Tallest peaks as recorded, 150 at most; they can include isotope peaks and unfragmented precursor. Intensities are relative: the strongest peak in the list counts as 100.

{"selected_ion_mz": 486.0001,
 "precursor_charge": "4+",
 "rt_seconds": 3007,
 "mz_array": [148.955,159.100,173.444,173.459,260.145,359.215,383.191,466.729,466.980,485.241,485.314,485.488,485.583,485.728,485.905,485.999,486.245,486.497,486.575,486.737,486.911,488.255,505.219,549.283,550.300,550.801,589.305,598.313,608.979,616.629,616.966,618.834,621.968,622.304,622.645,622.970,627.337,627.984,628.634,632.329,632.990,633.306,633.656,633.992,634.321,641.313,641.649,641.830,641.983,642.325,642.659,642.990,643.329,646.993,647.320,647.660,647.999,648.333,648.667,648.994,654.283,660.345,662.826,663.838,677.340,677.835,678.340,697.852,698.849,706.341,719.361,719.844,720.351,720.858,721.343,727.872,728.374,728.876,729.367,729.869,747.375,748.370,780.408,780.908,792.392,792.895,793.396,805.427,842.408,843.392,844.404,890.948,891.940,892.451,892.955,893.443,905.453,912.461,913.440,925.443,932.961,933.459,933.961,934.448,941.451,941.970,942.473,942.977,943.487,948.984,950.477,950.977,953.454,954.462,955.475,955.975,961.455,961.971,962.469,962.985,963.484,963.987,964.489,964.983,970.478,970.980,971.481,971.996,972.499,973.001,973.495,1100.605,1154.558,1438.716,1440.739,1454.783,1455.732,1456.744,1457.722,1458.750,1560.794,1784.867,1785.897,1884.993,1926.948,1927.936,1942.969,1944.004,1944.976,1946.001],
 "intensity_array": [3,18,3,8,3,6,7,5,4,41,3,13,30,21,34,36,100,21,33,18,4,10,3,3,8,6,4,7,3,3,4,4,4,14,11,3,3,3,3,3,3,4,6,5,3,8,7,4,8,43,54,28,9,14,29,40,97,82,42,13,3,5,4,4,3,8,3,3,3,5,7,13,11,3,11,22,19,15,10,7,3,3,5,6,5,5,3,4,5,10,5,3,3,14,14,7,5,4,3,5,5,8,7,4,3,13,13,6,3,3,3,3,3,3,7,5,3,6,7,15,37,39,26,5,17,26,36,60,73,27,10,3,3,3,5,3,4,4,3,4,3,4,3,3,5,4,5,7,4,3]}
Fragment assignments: 159.100: z1+ +R, 260.145: z2+ +T, 359.215: z3+ +V, 488.255: z4+ +E, 589.305: z5+ +T, 660.345: z6+ +A, 747.375: z7+ +S, 550.300: z10++ +RPV, 618.834: z11++ +H, 780.408: z14++ +EPP, 912.461: z16++ +YT, 383.191: c3+ +TYT, 706.341: c6+ +EPP, 843.392: c7+ +H, 598.313: c10++ +RPV, 677.340: c12++ +SA, 727.872: c13++ +T, 792.392: c14++ +E, 892.451: c16++ +VT, 1100.605: z10+H+, 485.999: parent++++, 647.660: parent+++, 550.801: z10++ M+1, 728.374: c13++ M+1, 728.876: c13++ M+2, 780.908: z14++ M+1, 792.895: c14++ M+1, 793.396: c14++ M+2, 892.955: c16++ M+1
Best hit: TYTEPPHRPVSATEVTR
Estimated probability: 99%
Not ruled out: none
Modified residues: none
Formula: C84H133N25O28
Mass error: -2.0 ppm
Matched intensity: 16%
Organism: Mus musculus
Observed mass: 1939.971 Da

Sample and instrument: Sample: Mus musculus. Conditions of this sample: run type: fraction series; strain: C57BL/6; material: hippocampus; extract: synaptosome fraction; treatment: DSSO cross-linking; fraction: SCX fraction 18. Protease for the digest: trypsin. Peptides were fragmented with ETD and the spectra were recorded on LTQ Orbitrap Elite.